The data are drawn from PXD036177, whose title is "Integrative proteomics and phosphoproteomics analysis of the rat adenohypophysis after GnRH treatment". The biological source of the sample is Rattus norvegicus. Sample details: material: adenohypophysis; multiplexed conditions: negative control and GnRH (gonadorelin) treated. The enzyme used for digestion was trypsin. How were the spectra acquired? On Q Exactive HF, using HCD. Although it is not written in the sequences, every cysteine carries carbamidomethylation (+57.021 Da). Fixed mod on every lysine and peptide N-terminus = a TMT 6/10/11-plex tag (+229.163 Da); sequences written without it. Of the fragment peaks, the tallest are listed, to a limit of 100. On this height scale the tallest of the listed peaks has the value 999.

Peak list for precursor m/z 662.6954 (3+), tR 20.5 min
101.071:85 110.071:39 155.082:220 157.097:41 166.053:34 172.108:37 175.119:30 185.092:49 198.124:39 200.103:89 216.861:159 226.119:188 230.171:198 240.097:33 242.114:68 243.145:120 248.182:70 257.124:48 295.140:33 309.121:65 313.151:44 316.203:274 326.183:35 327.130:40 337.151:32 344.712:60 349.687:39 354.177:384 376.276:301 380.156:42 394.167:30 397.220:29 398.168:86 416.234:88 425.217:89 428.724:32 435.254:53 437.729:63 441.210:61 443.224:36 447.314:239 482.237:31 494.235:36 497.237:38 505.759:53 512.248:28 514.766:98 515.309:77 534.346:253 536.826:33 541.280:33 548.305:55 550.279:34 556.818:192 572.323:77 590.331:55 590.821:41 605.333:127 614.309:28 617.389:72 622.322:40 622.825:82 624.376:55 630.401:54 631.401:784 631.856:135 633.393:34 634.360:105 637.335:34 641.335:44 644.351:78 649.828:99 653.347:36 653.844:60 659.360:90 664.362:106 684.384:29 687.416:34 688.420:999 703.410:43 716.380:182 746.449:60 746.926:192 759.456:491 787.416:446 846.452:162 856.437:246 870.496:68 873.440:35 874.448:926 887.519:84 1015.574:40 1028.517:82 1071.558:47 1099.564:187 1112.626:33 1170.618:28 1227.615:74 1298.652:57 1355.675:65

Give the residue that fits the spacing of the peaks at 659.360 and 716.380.
The interval measures 57.020 and matches glycine (G), residue mass 57.021.

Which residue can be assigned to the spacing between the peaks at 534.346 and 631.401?
Gap of 97.055 observed, consistent with residue mass 97.053 for proline (P).

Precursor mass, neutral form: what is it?
Multiplying (m/z − 1.00728) by 3 gives a neutral mass of 1985.064 Da.

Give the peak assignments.
* 376.276 = y1 +K
* 447.314 = y2 +A
* 534.346 = y3 +S
* 631.401 = y4 +P
* 316.203 = y4^2+
* 688.420 = y5 +G
* 344.712 = y5^2+
* 759.456 = y6 +A
* 887.519 = y7 +Q
* 1015.574 = y9 +GA
* 1112.626 = y10 +P
* 556.818 = y10^2+
* 664.362 = y13^2+ +GAS
* 416.234 = b2 +GE
* 515.309 = b3 +V
* 572.323 = b4 +G
* 659.360 = b5 +S
* 716.380 = b6 +G
* 787.416 = b7 +A
* 874.448 = b8 +S
* 1028.517 = b10 +PG
* 1099.564 = b11 +A
* 1227.615 = b12 +Q
* 1298.652 = b13 +A
* 1355.675 = b14 +G
* 870.496 = y7-17
* 435.254 = y7-18^2+
* 548.305 = y10-17^2+
* 856.437 = b8-18
* 846.452 = a8
* 1071.558 = a11
* 155.082 = int PG
* 157.097 = int VG
* 172.108 = int AQ-28
* 185.092 = int SP
* 200.103 = int AQ
* 226.119 = int PGA
* 242.114 = int SPG
* 257.124 = int GAQ
* 313.151 = int GASP
* 354.177 = int PGAQ
* 425.217 = int PGAQA
* 482.237 = int PGAQAG
* 101.071 = imm. Q
* 230.171 = tag ion

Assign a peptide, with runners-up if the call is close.
GEVGSGASPGAQAGPSAK (prob. 99%)

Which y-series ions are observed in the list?
y1, y2, y3, y4, y5, y6, y7, y9, y10 and y13.

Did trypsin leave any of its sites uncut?
There are none.

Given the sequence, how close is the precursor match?
We calculate m/z 662.6934, so the error is +3.0 ppm.